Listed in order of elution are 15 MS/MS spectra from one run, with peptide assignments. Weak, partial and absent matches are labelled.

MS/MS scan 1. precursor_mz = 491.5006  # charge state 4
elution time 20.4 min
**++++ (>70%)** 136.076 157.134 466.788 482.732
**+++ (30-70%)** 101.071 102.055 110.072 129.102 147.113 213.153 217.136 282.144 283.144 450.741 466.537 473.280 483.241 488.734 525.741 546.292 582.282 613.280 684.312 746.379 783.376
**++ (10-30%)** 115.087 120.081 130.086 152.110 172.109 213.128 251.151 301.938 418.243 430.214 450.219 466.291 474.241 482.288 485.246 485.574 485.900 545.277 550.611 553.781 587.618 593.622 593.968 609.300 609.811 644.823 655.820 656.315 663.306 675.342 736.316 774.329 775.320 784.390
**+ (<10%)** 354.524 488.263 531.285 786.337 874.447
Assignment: ALEH[+15.9949]HRSEIQAEQDRK
Certainty: 35%
Competing matches: ALEHH[+15.9949]RSEIQAEQDRK (prob. 35%)
Too few site-determining ions to place the modification firmly.
Assignments, assuming the first: 157.134 a2, 129.102 y1-H2O, 147.113 y1, 546.292 y4, 101.071 imm Q, 283.144 b7^3, 746.379 y6, 102.055 imm E, 110.072 imm H, 488.734 b8^2, 130.086 y1-NH3, 609.300 b10^2, 152.110 y2^2, 545.277 b9^2, 430.214 b11^3, 644.823 b11^2, 550.611 y13^3, 675.342 y5, 593.622 y14^3, 418.243 y3, 874.447 y7

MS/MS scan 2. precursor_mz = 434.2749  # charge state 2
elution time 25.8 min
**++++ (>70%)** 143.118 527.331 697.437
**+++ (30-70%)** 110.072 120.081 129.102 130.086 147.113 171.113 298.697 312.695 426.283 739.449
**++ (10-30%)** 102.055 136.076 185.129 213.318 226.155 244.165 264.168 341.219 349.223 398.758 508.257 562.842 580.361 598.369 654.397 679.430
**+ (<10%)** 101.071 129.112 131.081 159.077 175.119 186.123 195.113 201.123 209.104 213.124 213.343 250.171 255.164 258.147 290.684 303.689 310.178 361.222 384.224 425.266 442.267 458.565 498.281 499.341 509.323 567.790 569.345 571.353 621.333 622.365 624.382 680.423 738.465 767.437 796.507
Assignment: AVVRTPPK
Certainty: 99%
Elemental formula: C39H70N12O10
Bond coverage: 7 of 7
From protein: Microtubule-associated protein tau (Mapt, P10637)
Order not fixed by the main ion series: none
Assignments: 143.118 a2, 697.437 y6, 527.331 b5, 129.102 y1-H2O, 147.113 y1, 171.113 b2, 130.086 y1-NH3, 426.283 b4, 312.695 b6^2, 244.165 y2, 264.168 b5^2, 341.219 y3, 398.758 y7^2, 598.369 y5, 679.430 y6-H2O, 580.361 y5-H2O, 349.223 y6^2, 226.155 y2-H2O, 255.164 b5-H2O^2, 303.689 b6-H2O^2, 425.266 parent-H2O^2, 796.507 y7, 361.222 b7^2, 509.323 b5-H2O, 213.124 y4-NH3^2, 624.382 b6, 442.267 y4, 290.684 y5-H2O^2, 195.113 internal PP, 129.112 imm R

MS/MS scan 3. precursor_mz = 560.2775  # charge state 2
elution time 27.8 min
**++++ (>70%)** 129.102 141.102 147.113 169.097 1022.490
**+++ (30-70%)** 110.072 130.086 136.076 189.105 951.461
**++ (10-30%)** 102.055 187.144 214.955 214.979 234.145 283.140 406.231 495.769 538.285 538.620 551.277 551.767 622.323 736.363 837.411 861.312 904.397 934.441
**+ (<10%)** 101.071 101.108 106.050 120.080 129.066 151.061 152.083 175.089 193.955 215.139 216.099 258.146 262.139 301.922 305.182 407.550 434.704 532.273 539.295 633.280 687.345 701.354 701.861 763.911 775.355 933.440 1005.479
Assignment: PANTNCLTASK
Certainty: 99%
Elemental formula: C45H78N14O17S
Bond coverage: 9 of 10
From protein: Malate dehydrogenase, cytoplasmic (Mdh1, P14152)
Order not fixed by the main ion series: C6-L7
Assignments: 141.102 a2, 147.113 y1, 1022.490 y10, 129.102 y1-H2O, 169.097 b2, 951.461 y9, 130.086 y1-NH3, 736.363 y7, 283.140 b3, 622.323 y6, 234.145 y2, 551.767 parent-NH3^2, 837.411 y8, 551.277 parent-H2O^2, 406.231 y4, 187.144 internal LT-CO, 933.440 y9-H2O, 216.099 internal NT, 215.139 internal LT, 305.182 y3, 101.108 imm K

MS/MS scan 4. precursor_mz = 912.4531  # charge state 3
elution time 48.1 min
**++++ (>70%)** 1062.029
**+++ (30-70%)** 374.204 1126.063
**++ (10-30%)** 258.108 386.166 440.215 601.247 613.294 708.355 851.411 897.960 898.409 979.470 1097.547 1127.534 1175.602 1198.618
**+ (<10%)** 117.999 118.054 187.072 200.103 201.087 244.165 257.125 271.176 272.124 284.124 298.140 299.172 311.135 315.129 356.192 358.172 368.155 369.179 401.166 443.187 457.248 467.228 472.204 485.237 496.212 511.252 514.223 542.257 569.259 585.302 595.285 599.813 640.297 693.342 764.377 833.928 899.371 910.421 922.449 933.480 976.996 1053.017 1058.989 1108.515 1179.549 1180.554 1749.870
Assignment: GEAGAVGAP[+15.9949]GSAGASGPGGLP[+15.9949]GERGAAGIP[+15.9949]GGK
Certainty: 40%
Assignments: 1062.029 y25^2, 1126.063 y27^2, 374.204 y4, 386.166 b5, 1175.602 y28^2, 1097.547 y26^2, 613.294 b8, 1198.618 y13, 897.960 y21^2, 258.108 b3, 595.285 b8-H2O, 485.237 b6, 201.087 internal EA, 187.072 b2, 933.480 y22^2, 356.192 y4-H2O, 368.155 b5-H2O, 315.129 b4, 358.172 a5, 585.302 a8, 200.103 internal AGA, 1053.017 y25-H2O^2, 467.228 b6-H2O, 833.928 y19^2, 599.813 y13^2, 299.172 internal AGAV, 542.257 b7, 976.996 y23^2, 257.125 internal GAAG

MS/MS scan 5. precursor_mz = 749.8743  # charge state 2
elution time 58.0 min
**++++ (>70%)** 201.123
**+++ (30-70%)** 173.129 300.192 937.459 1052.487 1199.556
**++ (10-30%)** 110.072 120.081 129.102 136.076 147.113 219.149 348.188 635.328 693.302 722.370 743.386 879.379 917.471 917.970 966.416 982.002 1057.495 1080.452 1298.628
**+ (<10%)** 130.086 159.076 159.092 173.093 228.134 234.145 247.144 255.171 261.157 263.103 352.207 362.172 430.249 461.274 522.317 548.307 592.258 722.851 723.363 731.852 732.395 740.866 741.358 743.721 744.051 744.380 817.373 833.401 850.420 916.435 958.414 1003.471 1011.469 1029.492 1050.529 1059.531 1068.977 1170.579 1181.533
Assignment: SLVFDSQSSSISNK
Certainty: 99%
Elemental formula: C63H103N17O25
Bond coverage: 11 of 13
From protein: Aminopeptidase N (Anpep, P97449)
Order not fixed by the main ion series: S1-L2
Assignments: 201.123 b2, 1199.556 y11, 173.129 a2, 1052.487 y10, 300.192 b3, 937.459 y9, 722.370 y7, 129.102 y1-H2O, 348.188 y3, 147.113 y1, 120.081 imm F, 1298.628 y12, 219.149 internal VF-CO, 850.420 y8, 130.086 y1-NH3, 548.307 y5, 362.172 internal VFD, 461.274 y4, 247.144 internal VF, 261.157 y2, 263.103 internal FD, 833.401 y8-NH3, 740.866 parent-H2O^2, 741.358 parent-NH3^2

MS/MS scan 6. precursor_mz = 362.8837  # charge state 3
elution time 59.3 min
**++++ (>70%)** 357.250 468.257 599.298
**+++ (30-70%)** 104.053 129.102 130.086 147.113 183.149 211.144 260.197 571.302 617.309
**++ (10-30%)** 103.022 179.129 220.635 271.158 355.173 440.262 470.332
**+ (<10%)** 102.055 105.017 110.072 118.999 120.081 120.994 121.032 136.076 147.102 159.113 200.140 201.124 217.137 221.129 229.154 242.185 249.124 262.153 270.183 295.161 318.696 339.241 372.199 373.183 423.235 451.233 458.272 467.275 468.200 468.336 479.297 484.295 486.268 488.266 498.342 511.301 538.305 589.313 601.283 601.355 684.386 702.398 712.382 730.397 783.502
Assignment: ESRIMIPLK
Certainty: 99%
Elemental formula: C48H87N13O13S
Bond coverage: 7 of 8
Order not fixed by the main ion series: S2-R3
Assignments: 599.298 b5-H2O, 357.250 y3, 468.257 b4-H2O, 147.113 y1, 183.149 internal IP-CO, 104.053 imm M, 260.197 y2, 211.144 internal IP, 129.102 y1-H2O, 130.086 y1-NH3, 617.309 b5, 179.129 y3^2, 355.173 b3-H2O, 470.332 y4, 486.268 b4, 589.313 a5, 102.055 a1, 373.183 b3, 712.382 b6-H2O, 242.185 y2-H2O, 479.297 y8^2, 488.266 internal SRIM, 702.398 a6, 458.272 a4, 730.397 b6, 339.241 y3-H2O

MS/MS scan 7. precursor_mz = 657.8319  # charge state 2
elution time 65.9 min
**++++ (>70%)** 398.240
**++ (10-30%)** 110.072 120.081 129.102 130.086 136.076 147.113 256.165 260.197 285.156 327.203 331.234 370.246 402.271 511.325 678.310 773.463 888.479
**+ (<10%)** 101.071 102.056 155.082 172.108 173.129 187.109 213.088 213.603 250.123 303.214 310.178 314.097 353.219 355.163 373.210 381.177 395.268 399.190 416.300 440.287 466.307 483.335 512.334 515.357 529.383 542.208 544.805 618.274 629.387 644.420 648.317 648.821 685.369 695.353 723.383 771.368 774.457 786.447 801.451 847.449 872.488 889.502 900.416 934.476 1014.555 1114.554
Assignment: QATLESSSFLCK via the M+1 peak
Certainty: 55%
Assignments: 147.113 y1, 129.102 y1-H2O, 120.081 imm F, 130.086 y1-NH3, 771.368 y7, 900.416 y8, 648.821 parent-NH3^2, 172.108 a2, 648.317 parent-H2O^2, 101.071 a1, 102.056 imm E, 1114.554 y10, 250.123 y2

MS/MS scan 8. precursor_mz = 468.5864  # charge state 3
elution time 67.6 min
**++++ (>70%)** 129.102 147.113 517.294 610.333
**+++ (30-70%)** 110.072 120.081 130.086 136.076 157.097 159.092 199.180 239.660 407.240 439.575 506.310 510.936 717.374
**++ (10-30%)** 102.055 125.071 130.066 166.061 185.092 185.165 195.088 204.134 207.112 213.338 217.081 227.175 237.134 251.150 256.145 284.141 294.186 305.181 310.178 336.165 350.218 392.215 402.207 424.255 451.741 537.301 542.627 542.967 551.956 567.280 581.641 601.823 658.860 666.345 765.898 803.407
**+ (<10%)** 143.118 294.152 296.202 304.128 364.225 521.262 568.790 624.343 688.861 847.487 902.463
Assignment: SPWWVRVTSTGK
Certainty: 99%
Elemental formula: C65H98N18O17
Bond coverage: 8 of 11
From protein: Aminoacylase-1 (Acy1, Q99JW2)
Order not fixed by the main ion series: V5-T8
Assignments: 129.102 y1-H2O, 610.333 y10^2, 147.113 y1, 517.294 y9^2, 157.097 a2, 439.575 y11^3, 130.086 y1-NH3, 159.092 imm W, 185.092 b2, 424.255 y8^2, 204.134 y2, 305.181 y3, 601.823 y10-NH3^2, 392.215 y4, 658.860 y11^2

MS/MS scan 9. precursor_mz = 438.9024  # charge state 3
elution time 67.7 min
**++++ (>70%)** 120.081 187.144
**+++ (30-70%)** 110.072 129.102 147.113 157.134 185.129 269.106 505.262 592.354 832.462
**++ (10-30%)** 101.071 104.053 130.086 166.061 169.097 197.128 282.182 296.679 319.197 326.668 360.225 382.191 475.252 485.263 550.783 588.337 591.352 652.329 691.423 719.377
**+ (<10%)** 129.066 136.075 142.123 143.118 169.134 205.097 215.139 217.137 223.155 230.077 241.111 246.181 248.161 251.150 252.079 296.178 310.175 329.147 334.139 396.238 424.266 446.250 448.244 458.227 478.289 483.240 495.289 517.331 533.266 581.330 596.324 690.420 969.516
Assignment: TIMHLMIN[+0.9840]NVK
Certainty: 95%
Elemental formula: C57H99N15O16S2
Bond coverage: 9 of 10
From protein: Dynamin-3 (Dnm3, Q8BZ98)
Order not fixed by the main ion series: T1-I2
Assignments: 187.144 a2, 147.113 y1, 110.072 imm H, 832.462 y7, 129.102 y1-H2O, 197.128 b2-H2O, 485.263 y8^2, 382.191 internal IMH, 475.252 y4, 719.377 y6, 130.086 y1-NH3, 588.337 y5, 360.225 y3, 550.783 y9^2, 104.053 imm M, 215.139 b2, 483.240 b4, 246.181 y2, 969.516 y8, 596.324 b5, 329.147 internal N[+0.9840]NV, 458.227 y4-NH3

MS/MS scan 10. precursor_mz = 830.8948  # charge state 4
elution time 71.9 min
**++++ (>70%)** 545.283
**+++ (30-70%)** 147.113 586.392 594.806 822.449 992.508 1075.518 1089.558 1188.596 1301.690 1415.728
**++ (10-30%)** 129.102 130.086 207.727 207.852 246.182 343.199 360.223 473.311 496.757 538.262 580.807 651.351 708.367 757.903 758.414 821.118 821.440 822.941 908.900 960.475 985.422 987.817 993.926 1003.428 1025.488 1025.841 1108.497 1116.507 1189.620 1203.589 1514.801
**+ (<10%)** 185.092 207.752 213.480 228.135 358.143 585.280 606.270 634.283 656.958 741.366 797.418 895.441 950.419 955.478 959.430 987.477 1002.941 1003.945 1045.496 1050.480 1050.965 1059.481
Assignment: PSPFLSHSGDHEANGPGETSLNPPGFATATAEK
Certainty: 90%
Elemental formula: C144H214N40O51
Bond coverage: 8 of 32
From protein: Microtubule-associated protein 1A (Map1a, Q9QYR6)
Order not fixed by the main ion series: P1-S2, P3-E18, P24-E32
Assignments: 545.283 y11^2, 1089.558 y11, 992.508 y10, 147.113 y1, 1116.507 b22^2, 993.926 b20-H2O^2, 129.102 y1-H2O, 908.900 b18^2, 130.086 y1-NH3, 496.757 y10^2, 185.092 b2, 950.419 b19-H2O^2, 959.430 b19^2, 1002.941 b20^2, 606.270 b18^3, 1059.481 b21^2, 1050.965 b21-NH3^2, 1050.480 b21-H2O^2

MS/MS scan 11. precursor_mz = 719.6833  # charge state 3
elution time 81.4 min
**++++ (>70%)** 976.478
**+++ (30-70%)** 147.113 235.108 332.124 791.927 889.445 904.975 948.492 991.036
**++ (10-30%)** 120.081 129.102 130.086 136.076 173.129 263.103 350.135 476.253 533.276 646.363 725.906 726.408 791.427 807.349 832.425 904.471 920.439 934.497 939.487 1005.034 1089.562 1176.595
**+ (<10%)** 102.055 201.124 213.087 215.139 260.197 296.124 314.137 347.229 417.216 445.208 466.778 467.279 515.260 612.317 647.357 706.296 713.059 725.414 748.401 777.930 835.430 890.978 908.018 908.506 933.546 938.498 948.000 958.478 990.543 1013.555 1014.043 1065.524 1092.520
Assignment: RTFLETSTETALTN[+0.9840]EWEK
Certainty: 85%
Elemental formula: C94H145N23O35
Bond coverage: 8 of 17
From protein: Band 4.1-like protein 3 (Epb41l3, Q9WV92)
Order not fixed by the main ion series: R1-E5, T8-E9, T10-A11, N14-E17
Assignments: 147.113 y1, 129.102 y1-H2O, 130.086 y1-NH3, 807.349 y6, 120.081 imm F, 920.439 y7, 445.208 y3-NH3, 647.357 b5, 102.055 imm E, 835.430 b7, 748.401 b6, 706.296 y5, 1065.524 b9, 1092.520 y9

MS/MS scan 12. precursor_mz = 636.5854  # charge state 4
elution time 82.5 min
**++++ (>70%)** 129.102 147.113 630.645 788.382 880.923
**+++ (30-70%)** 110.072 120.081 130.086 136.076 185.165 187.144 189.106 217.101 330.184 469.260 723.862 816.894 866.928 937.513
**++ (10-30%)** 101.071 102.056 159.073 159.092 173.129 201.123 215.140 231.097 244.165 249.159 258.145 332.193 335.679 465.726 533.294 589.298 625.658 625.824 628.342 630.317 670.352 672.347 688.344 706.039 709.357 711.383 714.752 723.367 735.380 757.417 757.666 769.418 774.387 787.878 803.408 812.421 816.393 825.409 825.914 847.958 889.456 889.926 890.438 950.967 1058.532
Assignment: CLLVTLASHHPADFTPAVHASLDK
Certainty: 90%
Elemental formula: C114H179N31O33S
Bond coverage: 9 of 23
Order not fixed by the main ion series: C1-L2, V4-L6, A7-H9, H10-T15, P16-A17, A20-D23
Assignments: 129.102 y1-H2O, 147.113 y1, 937.513 y9, 120.081 imm F, 189.106 a2, 110.072 imm H, 217.101 b2, 330.184 b3, 130.086 y1-NH3, 469.260 y9^2, 670.352 y6, 533.294 y5, 950.967 y18^2, 335.679 y6^2, 769.418 y7, 258.145 y5-H2O^2, 803.408 y15^2

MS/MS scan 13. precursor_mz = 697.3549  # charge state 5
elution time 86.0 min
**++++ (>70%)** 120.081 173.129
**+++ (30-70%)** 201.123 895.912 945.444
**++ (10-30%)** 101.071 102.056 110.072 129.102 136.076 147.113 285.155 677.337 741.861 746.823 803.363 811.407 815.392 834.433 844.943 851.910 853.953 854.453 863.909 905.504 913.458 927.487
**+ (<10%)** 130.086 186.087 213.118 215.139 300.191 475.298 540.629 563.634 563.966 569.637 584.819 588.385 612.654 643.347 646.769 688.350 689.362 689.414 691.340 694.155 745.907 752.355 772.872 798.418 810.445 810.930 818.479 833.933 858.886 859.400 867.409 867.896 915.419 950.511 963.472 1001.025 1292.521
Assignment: N[+0.9840]HALLEAAGPSHVAINAISANMDSFSSSRTATLK
Certainty: 25%
Competing matches: NHALLEAAGPSHVAINAISANMDSFSSSRTATLK via the M+1 peak (prob. 25%); NHALLEAAGPSHVAIN[+0.9840]AISANMDSFSSSRTATLK (prob. 5%)
The extra dalton could be deamidation or an isotope peak.
Assignments, assuming the first: 120.081 imm F, 851.910 y16^2, 129.102 y1-H2O, 147.113 y1, 102.056 imm E, 110.072 imm H, 834.433 b17^2, 772.872 y14^2, 950.511 y9, 130.086 y1-NH3

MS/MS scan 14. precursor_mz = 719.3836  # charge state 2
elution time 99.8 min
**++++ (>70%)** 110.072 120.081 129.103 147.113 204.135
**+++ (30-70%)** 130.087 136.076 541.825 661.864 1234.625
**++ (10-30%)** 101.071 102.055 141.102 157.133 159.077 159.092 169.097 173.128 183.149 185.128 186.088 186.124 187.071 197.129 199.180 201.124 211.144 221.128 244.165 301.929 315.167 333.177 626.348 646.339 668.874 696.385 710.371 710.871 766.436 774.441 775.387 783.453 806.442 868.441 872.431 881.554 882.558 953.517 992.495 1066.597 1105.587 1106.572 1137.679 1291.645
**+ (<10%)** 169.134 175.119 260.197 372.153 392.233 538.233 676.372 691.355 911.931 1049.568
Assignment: N[+0.9840]AGQIFRGFLEGK
Certainty: 99%
Elemental formula: C65H100N18O19
Bond coverage: 9 of 12
From protein: Synaptojanin-1 (Synj1, Q8CHC4)
Order not fixed by the main ion series: G3-Q4, R7-F9
Assignments: 120.081 imm F, 129.103 y1-H2O, 147.113 y1, 204.135 y2, 130.087 y1-NH3, 1234.625 b11, 661.864 y12^2, 102.055 imm E, 710.871 parent-NH3^2, 953.517 y8, 101.071 imm Q, 1105.587 b10, 186.124 y2-H2O, 626.348 y11^2, 992.495 b9, 159.077 a2, 1066.597 y9, 315.167 y3-H2O, 333.177 y3, 710.371 parent-H2O^2, 186.088 internal GQ, 806.442 y7, 1291.645 b12, 187.071 b2, 1049.568 y9-NH3, 372.153 b4

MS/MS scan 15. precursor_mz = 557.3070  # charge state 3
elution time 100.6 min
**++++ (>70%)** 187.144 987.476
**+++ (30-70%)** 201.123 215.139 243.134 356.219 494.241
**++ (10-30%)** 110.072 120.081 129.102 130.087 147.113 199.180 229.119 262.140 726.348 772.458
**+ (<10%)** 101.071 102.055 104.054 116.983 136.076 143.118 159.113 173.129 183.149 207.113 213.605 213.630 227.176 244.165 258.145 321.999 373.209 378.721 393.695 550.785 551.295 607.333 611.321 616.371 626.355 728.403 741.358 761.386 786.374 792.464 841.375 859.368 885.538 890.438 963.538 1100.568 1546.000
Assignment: TLLELIPELRDN[+0.9840]DK
Certainty: 98%
Elemental formula: C73H124N18O26
Bond coverage: 8 of 13
From protein: Leucine-rich PPR motif-containing protein, mitochondrial (Lrpprc, Q6PB66)
Order not fixed by the main ion series: T1-L2, L3-E4, L9-N12
Assignments: 187.144 a2, 987.476 y8, 215.139 b2, 243.134 internal LE, 494.241 y8^2, 356.219 internal LLE, 147.113 y1, 129.102 y1-H2O, 262.140 y2, 199.180 internal LL-CO, 130.087 y1-NH3, 726.348 internal PELRDN[+0.9840], 102.055 imm E, 551.295 parent-H2O^3, 227.176 internal LL, 550.785 y9^2, 607.333 y10^2, 1100.568 y9, 890.438 y7, 761.386 y6, 611.321 internal PELRD

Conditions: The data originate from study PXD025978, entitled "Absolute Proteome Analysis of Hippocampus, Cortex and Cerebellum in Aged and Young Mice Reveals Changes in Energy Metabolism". Biological source: Mus musculus. Sample details: strain: C57BL/10J; extract: SDS lysate, MED FASP LysC and trypsin digest. The protease here was trypsin. The peptide ions were fragmented by HCD; the mass spectrometer was Q Exactive HF.